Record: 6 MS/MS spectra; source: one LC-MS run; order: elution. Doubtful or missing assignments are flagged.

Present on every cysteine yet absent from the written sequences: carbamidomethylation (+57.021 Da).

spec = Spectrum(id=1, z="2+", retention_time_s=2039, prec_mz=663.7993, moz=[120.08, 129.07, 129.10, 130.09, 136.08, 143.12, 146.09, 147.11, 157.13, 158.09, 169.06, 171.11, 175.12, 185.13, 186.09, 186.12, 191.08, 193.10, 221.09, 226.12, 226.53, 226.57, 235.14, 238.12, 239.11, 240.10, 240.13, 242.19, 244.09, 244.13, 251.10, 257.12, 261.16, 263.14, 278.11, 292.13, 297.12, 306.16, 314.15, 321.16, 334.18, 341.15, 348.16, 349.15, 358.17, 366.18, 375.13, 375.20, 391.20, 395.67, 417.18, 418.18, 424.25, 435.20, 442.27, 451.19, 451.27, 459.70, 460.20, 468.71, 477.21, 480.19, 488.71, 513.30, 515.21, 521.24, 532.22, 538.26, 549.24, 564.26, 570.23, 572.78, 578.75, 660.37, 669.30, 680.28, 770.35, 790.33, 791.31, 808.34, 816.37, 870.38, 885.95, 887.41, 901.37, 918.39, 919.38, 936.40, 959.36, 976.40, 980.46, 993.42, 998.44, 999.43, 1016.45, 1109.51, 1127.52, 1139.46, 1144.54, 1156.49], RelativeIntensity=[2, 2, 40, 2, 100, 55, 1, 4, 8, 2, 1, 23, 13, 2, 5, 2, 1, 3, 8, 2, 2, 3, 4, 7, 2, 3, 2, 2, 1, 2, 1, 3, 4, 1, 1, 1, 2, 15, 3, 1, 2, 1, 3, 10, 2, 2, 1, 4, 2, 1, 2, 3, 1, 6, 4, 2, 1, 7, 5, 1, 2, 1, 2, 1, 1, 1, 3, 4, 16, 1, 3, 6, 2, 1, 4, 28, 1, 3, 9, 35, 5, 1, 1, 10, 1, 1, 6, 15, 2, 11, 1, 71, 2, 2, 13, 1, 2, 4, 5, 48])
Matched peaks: no ion series assigned
Likeliest peptide: none found

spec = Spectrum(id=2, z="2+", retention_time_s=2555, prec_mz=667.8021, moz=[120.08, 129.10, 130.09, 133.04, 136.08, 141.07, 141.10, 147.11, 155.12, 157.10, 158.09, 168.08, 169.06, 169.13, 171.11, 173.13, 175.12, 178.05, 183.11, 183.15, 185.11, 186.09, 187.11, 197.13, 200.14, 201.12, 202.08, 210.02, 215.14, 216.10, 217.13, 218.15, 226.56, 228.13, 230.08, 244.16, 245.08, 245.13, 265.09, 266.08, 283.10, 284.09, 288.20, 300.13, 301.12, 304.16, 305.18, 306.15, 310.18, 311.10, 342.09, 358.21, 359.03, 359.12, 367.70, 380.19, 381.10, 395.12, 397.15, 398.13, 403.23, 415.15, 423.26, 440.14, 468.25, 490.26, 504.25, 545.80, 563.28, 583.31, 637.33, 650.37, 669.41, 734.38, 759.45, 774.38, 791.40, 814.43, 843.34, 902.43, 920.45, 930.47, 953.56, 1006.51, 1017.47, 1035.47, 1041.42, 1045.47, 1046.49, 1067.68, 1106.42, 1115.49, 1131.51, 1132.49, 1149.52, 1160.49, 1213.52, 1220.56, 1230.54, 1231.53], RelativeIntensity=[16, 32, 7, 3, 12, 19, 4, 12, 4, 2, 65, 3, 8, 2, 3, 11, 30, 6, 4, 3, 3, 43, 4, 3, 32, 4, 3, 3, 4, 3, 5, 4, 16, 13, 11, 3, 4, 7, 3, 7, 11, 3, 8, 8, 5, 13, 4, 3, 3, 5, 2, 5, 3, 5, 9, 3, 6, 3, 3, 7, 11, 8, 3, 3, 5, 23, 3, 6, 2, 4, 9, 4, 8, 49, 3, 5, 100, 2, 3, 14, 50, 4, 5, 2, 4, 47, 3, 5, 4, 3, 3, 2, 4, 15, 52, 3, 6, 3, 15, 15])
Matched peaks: no ion series assigned
Likeliest peptide: unknown

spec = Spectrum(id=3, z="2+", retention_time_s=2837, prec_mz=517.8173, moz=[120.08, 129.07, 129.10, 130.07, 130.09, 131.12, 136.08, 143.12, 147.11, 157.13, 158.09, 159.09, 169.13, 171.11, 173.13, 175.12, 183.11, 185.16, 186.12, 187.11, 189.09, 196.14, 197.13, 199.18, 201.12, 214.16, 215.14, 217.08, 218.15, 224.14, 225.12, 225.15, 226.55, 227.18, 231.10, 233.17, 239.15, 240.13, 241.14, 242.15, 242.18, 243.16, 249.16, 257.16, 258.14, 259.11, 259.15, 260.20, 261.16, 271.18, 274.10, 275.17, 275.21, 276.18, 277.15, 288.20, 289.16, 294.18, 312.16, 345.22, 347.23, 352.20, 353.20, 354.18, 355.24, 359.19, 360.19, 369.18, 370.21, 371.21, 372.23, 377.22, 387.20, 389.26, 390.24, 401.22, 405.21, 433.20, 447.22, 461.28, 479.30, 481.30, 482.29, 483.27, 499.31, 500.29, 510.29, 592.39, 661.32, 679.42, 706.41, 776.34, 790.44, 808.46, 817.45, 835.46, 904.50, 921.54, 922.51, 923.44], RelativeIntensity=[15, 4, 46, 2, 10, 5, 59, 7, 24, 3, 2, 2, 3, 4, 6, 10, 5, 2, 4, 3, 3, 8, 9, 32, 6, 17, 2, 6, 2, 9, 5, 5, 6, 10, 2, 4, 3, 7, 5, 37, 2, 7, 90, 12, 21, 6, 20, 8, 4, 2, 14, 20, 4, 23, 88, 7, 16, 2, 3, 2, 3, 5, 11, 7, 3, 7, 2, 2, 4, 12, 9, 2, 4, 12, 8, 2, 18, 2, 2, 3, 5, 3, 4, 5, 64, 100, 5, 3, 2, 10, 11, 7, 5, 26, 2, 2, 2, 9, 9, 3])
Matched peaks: y1 = 147.11, y2 = 275.21, y4 = 479.30, y5 = 592.39, y6 = 679.42, y7 = 808.46, y8 = 921.54, y8(2+) = 461.28, b2 = 227.18, y1-H2O = 129.10, y1-NH3 = 130.09, y7-H2O = 790.44, a2 = 199.18, imm(F) = 120.08
Likeliest peptide: LLESLGFKK
Conf.: good, 90%
Elemental formula: C49H83N11O13
Mass error: +2.8 ppm
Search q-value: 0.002
Protein match: Acetyltransferase, ribosomal protein N-acetylase (Ferpe_1306, H9UCZ0)
Position in protein: 120-128

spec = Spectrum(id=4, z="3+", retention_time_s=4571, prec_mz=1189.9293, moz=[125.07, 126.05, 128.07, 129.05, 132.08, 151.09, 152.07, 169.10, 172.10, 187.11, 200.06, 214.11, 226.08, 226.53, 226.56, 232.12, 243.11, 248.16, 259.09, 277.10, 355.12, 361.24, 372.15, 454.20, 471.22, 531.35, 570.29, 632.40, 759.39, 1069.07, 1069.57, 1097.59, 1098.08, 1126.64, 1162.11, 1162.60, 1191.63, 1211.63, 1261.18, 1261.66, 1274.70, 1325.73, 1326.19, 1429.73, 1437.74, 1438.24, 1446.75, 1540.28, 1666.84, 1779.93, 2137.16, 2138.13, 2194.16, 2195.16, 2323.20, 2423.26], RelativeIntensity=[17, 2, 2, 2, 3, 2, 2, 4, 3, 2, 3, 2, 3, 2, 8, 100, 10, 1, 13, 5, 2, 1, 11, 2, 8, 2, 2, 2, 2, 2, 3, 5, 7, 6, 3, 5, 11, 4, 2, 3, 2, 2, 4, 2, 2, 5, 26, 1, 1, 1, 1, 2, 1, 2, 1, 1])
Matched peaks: no ion series assigned
Likeliest peptide: no reliable match

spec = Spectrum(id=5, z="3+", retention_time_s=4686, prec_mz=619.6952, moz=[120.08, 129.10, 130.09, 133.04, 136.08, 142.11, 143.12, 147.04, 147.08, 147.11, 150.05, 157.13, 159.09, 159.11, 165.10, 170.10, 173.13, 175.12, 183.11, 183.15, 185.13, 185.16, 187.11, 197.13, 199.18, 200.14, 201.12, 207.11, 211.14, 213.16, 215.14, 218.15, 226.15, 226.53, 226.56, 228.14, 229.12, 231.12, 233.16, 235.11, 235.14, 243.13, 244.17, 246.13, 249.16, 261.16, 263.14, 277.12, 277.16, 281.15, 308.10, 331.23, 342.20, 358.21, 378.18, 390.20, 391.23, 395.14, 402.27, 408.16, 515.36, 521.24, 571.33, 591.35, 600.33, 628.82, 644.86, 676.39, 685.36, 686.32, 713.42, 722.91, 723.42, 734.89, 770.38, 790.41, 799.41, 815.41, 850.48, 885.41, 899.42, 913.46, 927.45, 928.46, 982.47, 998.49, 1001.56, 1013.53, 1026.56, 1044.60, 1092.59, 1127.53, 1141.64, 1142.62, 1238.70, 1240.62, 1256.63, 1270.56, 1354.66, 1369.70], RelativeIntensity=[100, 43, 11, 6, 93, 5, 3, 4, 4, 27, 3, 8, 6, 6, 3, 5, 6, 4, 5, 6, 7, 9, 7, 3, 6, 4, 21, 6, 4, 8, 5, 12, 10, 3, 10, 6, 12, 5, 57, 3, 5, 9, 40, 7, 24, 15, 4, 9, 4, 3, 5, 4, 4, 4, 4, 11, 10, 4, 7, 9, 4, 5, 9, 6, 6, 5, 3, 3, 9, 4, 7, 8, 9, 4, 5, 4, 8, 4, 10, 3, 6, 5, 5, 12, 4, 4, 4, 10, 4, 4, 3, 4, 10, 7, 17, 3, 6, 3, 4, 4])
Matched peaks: no ion series assigned
Likeliest peptide: unidentified
Seems to contain ions of: FIEVLNEYHLEINPK (3+, m/z 620.00): y1 = 147.11, y2 = 244.17, b2 = 261.16, b3 = 390.20, y5 = 600.33, y6 = 713.42, y7 = 850.48, y10 = 1256.63

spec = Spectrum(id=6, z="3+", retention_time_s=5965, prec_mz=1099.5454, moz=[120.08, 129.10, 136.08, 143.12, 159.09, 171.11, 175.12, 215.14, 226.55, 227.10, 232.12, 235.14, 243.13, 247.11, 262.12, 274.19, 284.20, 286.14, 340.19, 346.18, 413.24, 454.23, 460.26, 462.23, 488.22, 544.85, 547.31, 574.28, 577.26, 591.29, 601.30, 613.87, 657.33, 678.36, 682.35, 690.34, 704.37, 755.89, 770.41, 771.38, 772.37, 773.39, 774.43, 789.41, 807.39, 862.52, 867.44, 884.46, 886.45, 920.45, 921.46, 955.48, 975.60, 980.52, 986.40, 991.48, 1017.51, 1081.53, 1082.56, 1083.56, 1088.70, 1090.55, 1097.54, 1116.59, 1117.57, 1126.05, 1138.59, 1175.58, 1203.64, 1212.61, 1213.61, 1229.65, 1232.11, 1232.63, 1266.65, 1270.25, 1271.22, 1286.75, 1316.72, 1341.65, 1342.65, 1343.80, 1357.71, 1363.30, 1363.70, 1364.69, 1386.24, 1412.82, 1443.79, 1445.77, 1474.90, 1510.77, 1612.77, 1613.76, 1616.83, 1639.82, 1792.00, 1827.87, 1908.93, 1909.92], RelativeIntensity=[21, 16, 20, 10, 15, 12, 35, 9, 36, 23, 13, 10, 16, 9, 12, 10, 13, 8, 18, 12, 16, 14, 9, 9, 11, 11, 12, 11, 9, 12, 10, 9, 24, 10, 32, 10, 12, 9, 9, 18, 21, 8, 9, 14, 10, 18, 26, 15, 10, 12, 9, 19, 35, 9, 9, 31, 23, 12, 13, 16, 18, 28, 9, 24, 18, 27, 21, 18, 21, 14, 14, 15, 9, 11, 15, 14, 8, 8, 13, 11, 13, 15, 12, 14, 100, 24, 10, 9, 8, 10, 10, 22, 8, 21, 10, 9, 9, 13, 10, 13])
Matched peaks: y1 = 175.12, y2 = 274.19, y5 = 657.33, y6 = 771.38, y7 = 884.46, y8 = 955.48, y9 = 1083.56, y10 = 1212.61, y11 = 1341.65, y16 = 1908.93, b2 = 262.12, b4 = 488.22, b5 = 601.30, y7-NH3 = 867.44, imm(F) = 120.08, imm(Y) = 136.08, imm(W) = 159.09, y10 M+1 = 1213.61, y11 M+1 = 1342.65, y16 M+1 = 1909.92
Likeliest peptide: FNPEIPTFLDTLPLNGWEEQAINGYYVR
Conf.: good, 90%
Elemental formula: C154H222N36O45
Mass error: -1.4 ppm
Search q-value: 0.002
Protein match: Aspartate carbamoyltransferase (Ferpe_0278, H9UA76)
Position in protein: 296-323

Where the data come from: Taxonomy: Fervidobacterium pennivorans DSM 9078. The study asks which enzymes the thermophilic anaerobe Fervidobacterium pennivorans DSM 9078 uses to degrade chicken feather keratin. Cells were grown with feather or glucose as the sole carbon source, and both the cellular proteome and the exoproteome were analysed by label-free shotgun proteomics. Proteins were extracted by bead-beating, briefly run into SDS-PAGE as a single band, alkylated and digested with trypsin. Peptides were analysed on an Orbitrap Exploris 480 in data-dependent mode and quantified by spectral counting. The sample was digested using trypsin. Source instrument: Orbitrap Exploris 480.